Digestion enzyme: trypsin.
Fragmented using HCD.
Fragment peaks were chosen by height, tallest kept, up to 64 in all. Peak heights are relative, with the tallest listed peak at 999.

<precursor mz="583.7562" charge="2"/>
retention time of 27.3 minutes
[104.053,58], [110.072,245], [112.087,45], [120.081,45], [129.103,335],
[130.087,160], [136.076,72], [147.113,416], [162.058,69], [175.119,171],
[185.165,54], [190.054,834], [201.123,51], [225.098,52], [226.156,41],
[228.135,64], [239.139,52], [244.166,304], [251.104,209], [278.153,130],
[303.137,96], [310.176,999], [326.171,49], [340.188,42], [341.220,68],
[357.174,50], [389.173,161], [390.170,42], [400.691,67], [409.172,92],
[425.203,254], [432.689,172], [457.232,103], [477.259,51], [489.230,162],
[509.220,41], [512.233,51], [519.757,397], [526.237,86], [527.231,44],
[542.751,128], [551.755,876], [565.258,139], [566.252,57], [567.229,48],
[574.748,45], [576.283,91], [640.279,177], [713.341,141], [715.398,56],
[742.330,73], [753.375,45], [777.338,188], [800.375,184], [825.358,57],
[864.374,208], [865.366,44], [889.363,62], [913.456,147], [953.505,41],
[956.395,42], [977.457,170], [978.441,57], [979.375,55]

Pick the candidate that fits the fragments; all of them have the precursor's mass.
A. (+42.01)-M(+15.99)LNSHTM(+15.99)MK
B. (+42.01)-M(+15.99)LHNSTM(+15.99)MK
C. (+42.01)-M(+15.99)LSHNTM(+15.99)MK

(+42.01)-M(+15.99)LSHNTM(+15.99)MK, option C. Matched b and y ions stand at 11 for A, 11 for B and 15 for C.

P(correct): 98%
Ions assigned:
147.113 → y1 +K
278.153 → y2 +M
526.237 → y4 +TM(+15.99)
640.279 → y5 +N
777.338 → y6 +H
389.173 → y6^2
864.374 → y7 +S
432.689 → y7^2
977.457 → y8 +L
489.230 → y8^2
190.054 → b1 +(+42.01)-M(+15.99)
303.137 → b2 +L
390.170 → b3 +S
527.231 → b4 +H
889.363 → b7 +NTM(+15.99)
129.103 → y1-H2O
130.087 → y1-NH3
576.283 → y5-CH4SO
713.341 → y6-CH4SO
357.174 → y6-CH4SO^2
800.375 → y7-CH4SO
400.691 → y7-CH4SO^2
913.456 → y8-CH4SO
457.232 → y8-CH4SO^2
239.139 → b2-CH4SO
326.171 → b3-CH4SO
509.220 → b4-H2O
825.358 → b7-CH4SO
956.395 → b8-CH4SO
162.058 → a1
551.755 → precursor-CH4SO^2
574.748 → precursor-H2O^2
104.053 → imm. M
110.072 → imm. H